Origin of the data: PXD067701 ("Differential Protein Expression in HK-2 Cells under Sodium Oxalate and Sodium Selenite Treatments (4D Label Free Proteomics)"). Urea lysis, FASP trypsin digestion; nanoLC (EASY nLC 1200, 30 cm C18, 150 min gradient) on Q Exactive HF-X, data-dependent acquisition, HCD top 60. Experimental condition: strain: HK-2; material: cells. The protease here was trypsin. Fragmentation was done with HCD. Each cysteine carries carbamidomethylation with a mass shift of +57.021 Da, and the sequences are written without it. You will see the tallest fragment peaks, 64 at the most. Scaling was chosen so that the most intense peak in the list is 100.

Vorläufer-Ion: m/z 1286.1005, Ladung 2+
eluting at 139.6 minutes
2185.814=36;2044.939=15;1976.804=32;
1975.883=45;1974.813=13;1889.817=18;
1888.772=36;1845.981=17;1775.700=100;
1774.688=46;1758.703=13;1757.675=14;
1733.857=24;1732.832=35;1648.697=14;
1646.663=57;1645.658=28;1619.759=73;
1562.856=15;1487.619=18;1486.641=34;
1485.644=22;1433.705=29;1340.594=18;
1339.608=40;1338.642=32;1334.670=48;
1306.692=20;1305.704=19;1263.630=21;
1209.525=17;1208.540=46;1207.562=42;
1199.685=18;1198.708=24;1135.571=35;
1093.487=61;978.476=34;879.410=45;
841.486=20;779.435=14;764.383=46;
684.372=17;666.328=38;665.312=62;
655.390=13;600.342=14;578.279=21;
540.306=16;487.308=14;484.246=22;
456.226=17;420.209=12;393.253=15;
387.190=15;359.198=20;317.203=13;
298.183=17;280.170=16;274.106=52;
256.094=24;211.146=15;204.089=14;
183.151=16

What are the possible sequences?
{"ASDLPLSIECFMNDVDVSGTMNR": "very strong"}

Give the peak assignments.
b3-H2O (256.094), b3 (274.106), a4 (359.198), b4 (387.190), y3 (420.209), b5 (484.246), internal PLSIE (540.306), y5 (578.279), y6 (665.312), b7 (684.372), y7 (764.383), b8-H2O (779.435), y8 (879.410), y9 (978.476), y10 (1093.487), y11 (1207.562), y13 (1485.644), y13 iso1 (1486.641), y14 (1645.658), y15-NH3 (1757.675), b17-NH3 (1889.817), y17 (1974.813), b18-H2O (1975.883)

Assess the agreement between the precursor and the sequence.
Calculation gives m/z 1286.0798, hence an error of +16.1 ppm.

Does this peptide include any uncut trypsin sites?
Missed sites: 0.

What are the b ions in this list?
b3, b4, b5 and b7.

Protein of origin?
Heat shock 70 kDa protein 4 (HSPA4, P34932), residues 281 to 303.